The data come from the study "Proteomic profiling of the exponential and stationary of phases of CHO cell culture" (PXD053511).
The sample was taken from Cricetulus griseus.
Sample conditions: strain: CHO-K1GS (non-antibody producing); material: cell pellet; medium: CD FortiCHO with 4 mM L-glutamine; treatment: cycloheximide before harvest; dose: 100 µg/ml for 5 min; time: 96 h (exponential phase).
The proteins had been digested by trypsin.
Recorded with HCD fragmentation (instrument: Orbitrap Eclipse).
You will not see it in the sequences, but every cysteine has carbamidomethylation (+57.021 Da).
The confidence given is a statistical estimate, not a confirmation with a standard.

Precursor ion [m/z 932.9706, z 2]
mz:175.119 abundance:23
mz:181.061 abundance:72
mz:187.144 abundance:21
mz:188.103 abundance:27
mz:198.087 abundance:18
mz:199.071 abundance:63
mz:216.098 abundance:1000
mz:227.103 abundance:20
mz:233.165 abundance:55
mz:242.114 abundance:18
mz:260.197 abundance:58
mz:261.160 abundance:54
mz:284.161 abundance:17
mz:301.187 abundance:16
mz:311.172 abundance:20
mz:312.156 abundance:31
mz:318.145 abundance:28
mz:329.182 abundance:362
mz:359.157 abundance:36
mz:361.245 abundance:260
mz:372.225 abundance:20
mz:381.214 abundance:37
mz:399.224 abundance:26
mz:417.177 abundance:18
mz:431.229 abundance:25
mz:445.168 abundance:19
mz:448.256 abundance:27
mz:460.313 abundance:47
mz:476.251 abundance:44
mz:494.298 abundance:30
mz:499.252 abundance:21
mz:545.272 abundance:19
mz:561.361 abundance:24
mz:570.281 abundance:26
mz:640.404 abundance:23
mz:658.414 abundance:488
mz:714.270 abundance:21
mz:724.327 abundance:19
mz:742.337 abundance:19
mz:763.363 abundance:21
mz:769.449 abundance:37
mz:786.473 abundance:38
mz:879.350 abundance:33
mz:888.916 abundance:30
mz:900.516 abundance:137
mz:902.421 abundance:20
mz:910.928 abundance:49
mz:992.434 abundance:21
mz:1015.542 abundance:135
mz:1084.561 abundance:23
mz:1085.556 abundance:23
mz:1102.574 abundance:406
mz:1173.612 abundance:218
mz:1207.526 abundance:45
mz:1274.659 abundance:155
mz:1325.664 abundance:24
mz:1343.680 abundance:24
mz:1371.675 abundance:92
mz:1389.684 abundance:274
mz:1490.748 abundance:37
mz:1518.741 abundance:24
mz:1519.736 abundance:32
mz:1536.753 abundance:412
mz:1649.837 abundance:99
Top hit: SQIFS(fo)TASDNQPTVTIK
P(correct): 80%
Other contenders: SQIFST(fo)ASDNQPTVTIK (5%)
The doubt is over which residue is modified.
Neutral mass: 1863.927 Da
Fragment annotation for the leading candidate: 216.10: b2, 658.41: y6, 1536.75: y14, 1102.57: y10, 329.18: b3, 1389.68: y13, 361.25: y3, 1173.61: y11, 1274.66: y12, 900.52: y8, 1015.54: y9, 1649.84: y15, 1371.68: y13-18, 199.07: b2-17, 260.20: y2, 233.17: internal IF-28, 261.16: internal IF, 460.31: y4, 1207.53: b11, 476.25: b4, 786.47: y7, 769.45: y7-17, 1519.74: y14-17, 312.16: b3-17, 448.26: a4, 188.10: a2, 399.22: internal PTVT, 1518.74: y14-18, 561.36: y5, 1085.56: y10-17, 1084.56: y10-18, 640.40: y6-18, 763.36: b7, 311.17: b3-18, 445.17: internal SDNQ, 198.09: b2-18, 301.19: a3